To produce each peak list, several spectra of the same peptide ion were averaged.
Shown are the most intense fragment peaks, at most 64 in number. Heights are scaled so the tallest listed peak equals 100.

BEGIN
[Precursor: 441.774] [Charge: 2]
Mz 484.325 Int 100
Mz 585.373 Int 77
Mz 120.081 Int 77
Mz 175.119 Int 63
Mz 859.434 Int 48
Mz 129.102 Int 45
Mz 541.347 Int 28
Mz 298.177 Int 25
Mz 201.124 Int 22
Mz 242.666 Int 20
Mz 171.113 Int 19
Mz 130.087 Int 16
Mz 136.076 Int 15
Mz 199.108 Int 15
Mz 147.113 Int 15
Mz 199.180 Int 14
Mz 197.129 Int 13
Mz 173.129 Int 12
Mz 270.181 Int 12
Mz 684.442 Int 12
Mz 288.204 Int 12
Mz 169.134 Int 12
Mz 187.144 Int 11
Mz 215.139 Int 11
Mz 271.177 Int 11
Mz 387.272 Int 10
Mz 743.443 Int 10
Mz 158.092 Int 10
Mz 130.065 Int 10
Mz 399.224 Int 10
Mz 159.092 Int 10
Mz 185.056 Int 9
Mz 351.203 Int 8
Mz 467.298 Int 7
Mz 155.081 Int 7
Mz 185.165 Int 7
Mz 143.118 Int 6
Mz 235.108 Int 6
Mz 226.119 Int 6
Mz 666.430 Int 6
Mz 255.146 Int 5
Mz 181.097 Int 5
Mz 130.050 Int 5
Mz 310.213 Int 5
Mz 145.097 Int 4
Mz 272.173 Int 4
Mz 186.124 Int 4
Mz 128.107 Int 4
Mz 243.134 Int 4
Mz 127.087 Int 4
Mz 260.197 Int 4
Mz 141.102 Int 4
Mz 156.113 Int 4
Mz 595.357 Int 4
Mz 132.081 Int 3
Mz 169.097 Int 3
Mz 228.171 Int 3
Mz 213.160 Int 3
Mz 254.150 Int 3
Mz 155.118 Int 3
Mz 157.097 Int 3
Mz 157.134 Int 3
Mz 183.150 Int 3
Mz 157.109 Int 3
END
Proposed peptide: [Formyl]-GLVTPVLR
Assignment confidence: very strong
Modified residues: formylation on the N-terminus | Elemental formula: C40H71N11O11 | Calculated monoisotopic mass: 881.5335 Da | Organism: Escherichia coli | Order not shown by the fragments: G1-L2
Annotation:
- y1-H2O, 157.11
- y1-NH3, 158.09
- internal PV-CO, 169.13
- a2, 171.11
- internal VT-CO, 173.13
- y1, 175.12
- b2-H2O, 181.10
- internal LV-CO, 185.17
- internal PV, 197.13
- b2, 199.11
- internal VT, 201.12
- internal LV, 213.16
- y4²⁺, 242.67
- a3, 270.18
- y2-NH3, 271.18
- y2, 288.20
- b3, 298.18
- internal PVL, 310.21
- y3, 387.27
- b4, 399.22
- y4-NH3, 467.30
- y4, 484.33
- y5, 585.37
- y6-H2O, 666.43
- y6, 684.44

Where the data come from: In terms of species, the sample is from Escherichia coli. Ions fragmented via HCD.